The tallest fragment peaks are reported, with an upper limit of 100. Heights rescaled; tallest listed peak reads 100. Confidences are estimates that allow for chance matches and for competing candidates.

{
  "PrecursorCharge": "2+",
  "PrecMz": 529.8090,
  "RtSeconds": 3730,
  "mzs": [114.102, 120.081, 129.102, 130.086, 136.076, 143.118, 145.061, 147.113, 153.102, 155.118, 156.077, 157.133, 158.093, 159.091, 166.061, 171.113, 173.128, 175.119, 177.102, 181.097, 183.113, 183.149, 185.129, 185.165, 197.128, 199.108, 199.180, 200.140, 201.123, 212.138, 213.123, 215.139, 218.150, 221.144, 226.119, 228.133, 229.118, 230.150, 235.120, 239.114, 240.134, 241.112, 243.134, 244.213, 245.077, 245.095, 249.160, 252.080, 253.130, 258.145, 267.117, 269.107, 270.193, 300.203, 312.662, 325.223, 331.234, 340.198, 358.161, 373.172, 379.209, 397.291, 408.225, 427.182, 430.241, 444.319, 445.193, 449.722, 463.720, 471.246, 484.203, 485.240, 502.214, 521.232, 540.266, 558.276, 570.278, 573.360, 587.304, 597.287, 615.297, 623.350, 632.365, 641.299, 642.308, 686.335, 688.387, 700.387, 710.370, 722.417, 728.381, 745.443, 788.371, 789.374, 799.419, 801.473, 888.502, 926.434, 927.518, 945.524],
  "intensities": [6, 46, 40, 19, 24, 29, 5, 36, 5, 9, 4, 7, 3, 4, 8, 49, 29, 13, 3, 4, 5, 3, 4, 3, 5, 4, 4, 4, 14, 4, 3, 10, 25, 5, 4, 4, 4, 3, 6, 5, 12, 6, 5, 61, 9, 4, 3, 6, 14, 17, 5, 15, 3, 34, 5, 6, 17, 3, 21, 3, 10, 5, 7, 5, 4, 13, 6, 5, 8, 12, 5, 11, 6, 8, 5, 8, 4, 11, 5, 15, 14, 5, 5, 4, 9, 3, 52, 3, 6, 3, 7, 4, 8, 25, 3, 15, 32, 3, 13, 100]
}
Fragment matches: 147.113 is y1 +K | 218.150 is y2 +A | 331.234 is y3 +I | 444.319 is y4 +L | 573.360 is y5 +E | 688.387 is y6 +D | 801.473 is y7 +I | 888.502 is y8 +S | 945.524 is y9 +G | 171.113 is b2 +IG | 258.145 is b3 +S | 615.297 is b6 +IDE | 728.381 is b7 +L | 129.102 is y1-H2O | 130.086 is y1-NH3 | 200.140 is y2-H2O | 201.123 is y2-NH3 | 927.518 is y9-H2O | 153.102 is b2-H2O | 240.134 is b3-H2O | 597.287 is b6-H2O | 710.370 is b7-H2O | 143.118 is a2 | 230.150 is a3 | 587.304 is a6 | 700.387 is a7 | 145.061 is int GS | 157.133 is int IA-CO | 185.129 is int IA | 215.139 is int EL-CO | 229.118 is int ID | 243.134 is int EL | 245.077 is int DE | 358.161 is int IDE | 373.172 is int GSID | 445.193 is int SIDE | 471.246 is int IDEL
What it could be:
- IGSIDELIAK (secure)
PTMs: none
Molecular formula: C47H83N11O16
Theoretical neutral mass: 1057.6019 Da
Precursor mass error: +1.4 ppm
Matched intensity: 54%
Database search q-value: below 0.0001
Protein match: Chorein, putative (EHI_067970, C4LTZ3)
Location: 2120-2129
Observed mass: 1057.603 Da

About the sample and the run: In terms of species, the sample is from Entamoeba histolytica HM-1:IMSS. The sample: strain: HM-1:IMSS; material: trophozoites; genotype: empty vector (pEhEx-HA mock); treatment: DSP crosslinking; medium: BIS medium; extract: anti-HA co-immunoprecipitation eluate. The protein sample was treated with trypsin for digestion. MS/MS acquired on Orbitrap Fusion Lumos.